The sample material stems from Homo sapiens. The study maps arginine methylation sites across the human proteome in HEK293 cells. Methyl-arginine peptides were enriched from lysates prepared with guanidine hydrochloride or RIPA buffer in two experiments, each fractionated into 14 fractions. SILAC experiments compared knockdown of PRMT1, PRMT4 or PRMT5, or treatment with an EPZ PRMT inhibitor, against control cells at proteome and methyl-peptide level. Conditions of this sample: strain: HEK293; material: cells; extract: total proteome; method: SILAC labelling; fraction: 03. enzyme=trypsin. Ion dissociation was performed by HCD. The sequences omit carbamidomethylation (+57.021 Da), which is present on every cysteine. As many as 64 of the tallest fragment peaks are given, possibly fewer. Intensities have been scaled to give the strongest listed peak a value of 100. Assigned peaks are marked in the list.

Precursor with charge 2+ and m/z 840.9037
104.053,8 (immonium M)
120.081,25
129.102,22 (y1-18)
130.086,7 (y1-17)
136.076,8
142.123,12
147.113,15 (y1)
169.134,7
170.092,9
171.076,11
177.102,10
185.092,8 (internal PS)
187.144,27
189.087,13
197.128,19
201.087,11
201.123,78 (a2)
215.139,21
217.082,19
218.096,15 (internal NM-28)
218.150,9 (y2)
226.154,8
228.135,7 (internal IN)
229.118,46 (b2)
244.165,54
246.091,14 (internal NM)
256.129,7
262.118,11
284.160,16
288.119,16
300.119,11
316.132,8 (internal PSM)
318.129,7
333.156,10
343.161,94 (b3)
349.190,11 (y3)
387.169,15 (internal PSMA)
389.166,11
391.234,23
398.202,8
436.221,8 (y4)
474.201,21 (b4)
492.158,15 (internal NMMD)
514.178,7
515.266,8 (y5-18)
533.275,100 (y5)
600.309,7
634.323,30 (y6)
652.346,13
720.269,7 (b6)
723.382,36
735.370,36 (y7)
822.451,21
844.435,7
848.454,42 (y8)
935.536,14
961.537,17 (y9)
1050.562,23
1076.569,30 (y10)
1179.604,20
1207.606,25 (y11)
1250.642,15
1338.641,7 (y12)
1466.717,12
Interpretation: DINMMDILTTPSMAK
P(correct): 99%
PTMs: none | Chemical formula: C70H121N17O24S3 | Bonds covered: 13 of 14 | Protein's organism: Homo sapiens
Apparently also in the isolation window: ITSEAEDLVANFFPK, 2+, precursor 840.93. Ions: b2 215.139, y2 244.165, y3 391.234, y5 652.346, y6 723.382, y7 822.451, y8 935.536, y9 1050.562, y10 1179.604, y11 1250.642, y13 1466.717